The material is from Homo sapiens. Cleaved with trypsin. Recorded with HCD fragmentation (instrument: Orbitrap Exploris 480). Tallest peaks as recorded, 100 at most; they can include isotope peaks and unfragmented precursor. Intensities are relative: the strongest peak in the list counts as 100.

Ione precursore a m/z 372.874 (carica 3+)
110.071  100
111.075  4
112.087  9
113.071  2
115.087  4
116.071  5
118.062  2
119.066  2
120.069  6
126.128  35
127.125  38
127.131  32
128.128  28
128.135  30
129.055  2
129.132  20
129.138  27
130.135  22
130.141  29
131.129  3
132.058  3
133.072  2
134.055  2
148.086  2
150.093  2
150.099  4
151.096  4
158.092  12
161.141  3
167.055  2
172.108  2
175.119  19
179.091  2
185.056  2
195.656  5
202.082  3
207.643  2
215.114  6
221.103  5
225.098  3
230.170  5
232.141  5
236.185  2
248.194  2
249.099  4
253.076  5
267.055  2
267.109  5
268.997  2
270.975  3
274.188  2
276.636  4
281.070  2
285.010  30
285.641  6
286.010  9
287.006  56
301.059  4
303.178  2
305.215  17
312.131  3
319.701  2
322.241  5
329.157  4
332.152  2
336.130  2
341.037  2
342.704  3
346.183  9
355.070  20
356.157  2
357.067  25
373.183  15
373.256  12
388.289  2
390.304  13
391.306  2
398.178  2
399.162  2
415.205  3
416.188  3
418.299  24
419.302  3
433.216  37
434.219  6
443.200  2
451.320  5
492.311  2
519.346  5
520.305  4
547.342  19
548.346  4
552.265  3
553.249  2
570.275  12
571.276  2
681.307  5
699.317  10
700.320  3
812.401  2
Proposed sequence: [TMTpro]-IEHSNGR
Chance of being right: 0.99
Mods: a TMTpro tag on the N-terminus; Theoretical neutral mass: 1115.6008 Da; Explained intensity: 68%; Backbone bonds with an ion: 6 of 6; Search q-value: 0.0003; Precursor neutral mass: 1115.600 Da; Order not fixed by the main ion series: none
Fragment annotation: 110.071 Imm-H | 127.125 tag reporter | 433.216 y4 | 126.128 tag reporter | 127.131 tag reporter | 128.135 tag reporter | 130.141 tag reporter | 128.128 tag reporter | 129.138 tag reporter | 418.299 b1 | 130.135 tag reporter | 129.132 tag reporter | 175.119 y1 | 547.342 b2 | 305.215 intact tag | 390.304 a1 | 158.092 y1-NH3 | 570.275 y5 | 699.317 y6 | 346.183 y3 | 112.087 Imm-R-NH3 | 215.114 y2-NH3 | 285.641 y5++ | 434.219 y4 isotope | 232.141 y2 | 267.109 internal EH | 681.307 y6-H2O | 519.346 a2 | 111.075 Imm-H isotope | 249.099 internal EH-H2O | 329.157 y3-NH3 | 548.346 b2 isotope | 276.636 y5-H2O++ | 419.302 b1 isotope | 415.205 y4-H2O | 202.082 internal SN | 225.098 internal HS | 552.265 y5-H2O | 342.704 b3++ | 416.188 y4-NH3 | 700.320 y6 isotope | 571.276 y5 isotope | 553.249 y5-NH3 | 391.306 a1 isotope